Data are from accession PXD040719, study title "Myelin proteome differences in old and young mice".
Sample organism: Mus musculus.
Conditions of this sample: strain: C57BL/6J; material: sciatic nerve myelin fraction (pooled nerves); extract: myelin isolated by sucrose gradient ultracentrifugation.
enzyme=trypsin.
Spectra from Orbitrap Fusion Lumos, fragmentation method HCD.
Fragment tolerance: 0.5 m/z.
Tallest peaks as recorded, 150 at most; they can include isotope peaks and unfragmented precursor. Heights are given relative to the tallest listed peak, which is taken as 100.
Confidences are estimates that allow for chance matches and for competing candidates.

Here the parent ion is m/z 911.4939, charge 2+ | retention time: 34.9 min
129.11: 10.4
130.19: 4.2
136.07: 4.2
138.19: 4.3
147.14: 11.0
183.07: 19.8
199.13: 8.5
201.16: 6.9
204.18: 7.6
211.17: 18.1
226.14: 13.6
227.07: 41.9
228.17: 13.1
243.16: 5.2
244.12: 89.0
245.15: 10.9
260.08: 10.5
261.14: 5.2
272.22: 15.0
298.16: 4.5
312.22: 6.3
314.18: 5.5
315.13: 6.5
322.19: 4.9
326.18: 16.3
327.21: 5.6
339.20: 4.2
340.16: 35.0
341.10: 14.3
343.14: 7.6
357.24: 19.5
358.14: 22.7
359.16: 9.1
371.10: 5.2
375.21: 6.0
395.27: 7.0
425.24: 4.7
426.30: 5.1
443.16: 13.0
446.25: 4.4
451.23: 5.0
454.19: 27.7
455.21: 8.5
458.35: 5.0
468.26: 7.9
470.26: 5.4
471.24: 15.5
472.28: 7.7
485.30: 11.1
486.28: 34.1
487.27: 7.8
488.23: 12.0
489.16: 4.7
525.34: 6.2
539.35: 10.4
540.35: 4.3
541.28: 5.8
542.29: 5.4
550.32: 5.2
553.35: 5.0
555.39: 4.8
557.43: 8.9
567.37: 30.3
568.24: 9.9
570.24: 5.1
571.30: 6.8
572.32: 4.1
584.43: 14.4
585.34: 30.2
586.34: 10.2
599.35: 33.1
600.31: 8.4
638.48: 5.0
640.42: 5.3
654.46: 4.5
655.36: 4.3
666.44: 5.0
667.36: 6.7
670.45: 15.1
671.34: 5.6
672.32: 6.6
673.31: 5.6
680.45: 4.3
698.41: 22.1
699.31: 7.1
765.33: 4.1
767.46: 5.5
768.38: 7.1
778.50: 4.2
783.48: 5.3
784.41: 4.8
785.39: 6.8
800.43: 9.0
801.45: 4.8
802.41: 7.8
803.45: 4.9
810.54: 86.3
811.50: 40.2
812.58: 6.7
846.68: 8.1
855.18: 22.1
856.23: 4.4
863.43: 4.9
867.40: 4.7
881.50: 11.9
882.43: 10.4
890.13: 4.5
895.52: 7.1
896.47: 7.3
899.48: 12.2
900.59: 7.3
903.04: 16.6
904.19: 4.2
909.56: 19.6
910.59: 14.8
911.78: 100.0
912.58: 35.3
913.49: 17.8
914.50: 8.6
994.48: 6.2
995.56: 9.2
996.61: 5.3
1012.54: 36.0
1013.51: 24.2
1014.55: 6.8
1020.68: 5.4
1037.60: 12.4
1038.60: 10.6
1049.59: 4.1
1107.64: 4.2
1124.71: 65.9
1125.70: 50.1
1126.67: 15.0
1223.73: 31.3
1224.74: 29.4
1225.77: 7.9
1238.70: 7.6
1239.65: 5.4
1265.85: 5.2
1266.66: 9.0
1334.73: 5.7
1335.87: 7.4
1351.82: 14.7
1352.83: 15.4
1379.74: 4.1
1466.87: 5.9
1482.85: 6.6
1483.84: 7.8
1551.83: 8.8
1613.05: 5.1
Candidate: LPEMQVSQVPEVQLPK
Estimated confidence: almost certain
Precursor mass error: +1.4 ppm
Cleavages seen: 13 of 15
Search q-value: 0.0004
Protein match: Periaxin (Prx, O55103)
Stretches of unproven order: Q8-V9, P10-E11
Ion assignments: 129.11 y1-H2O+, 147.14 y1+, 211.17 b2+, 226.14 y2-H2O+, 244.12 y2+, 312.22 a3+, 322.19 b3-H2O+, 339.20 y3-H2O+, 340.16 b3+, 357.24 y3+, 443.16 a4+, 468.26 y4-NH3+, 471.24 b4+, 485.30 y4+, 567.37 y5-NH3+, 568.24 y5-NH3+ 13C, 571.30 a5+, 584.43 y5+, 599.35 b5+, 600.31 b5+ 13C, 670.45 a6+, 680.45 b6-H2O+, 698.41 b6+, 699.31 b6+ 13C, 767.46 b7-H2O+, 768.38 b7-NH3+, 785.39 b7+, 810.54 y7+, 811.50 y7+ 13C, 855.18 y15++, 895.52 b8-H2O+, 896.47 b8-NH3+, 994.48 b9-H2O+, 995.56 b9-NH3+, 996.61 b9-NH3+ 13C, 1012.54 b9+, 1013.51 b9+ 13C, 1020.68 y9-NH3+, 1037.60 y9+, 1107.64 y10-NH3+, 1124.71 y10+, 1125.70 y10+ 13C, 1223.73 y11+, 1224.74 y11+ 13C, 1238.70 b11+, 1239.65 b11+ 13C, 1334.73 y12-NH3+, 1351.82 y12+, 1352.83 y12+ 13C, 1482.85 y13+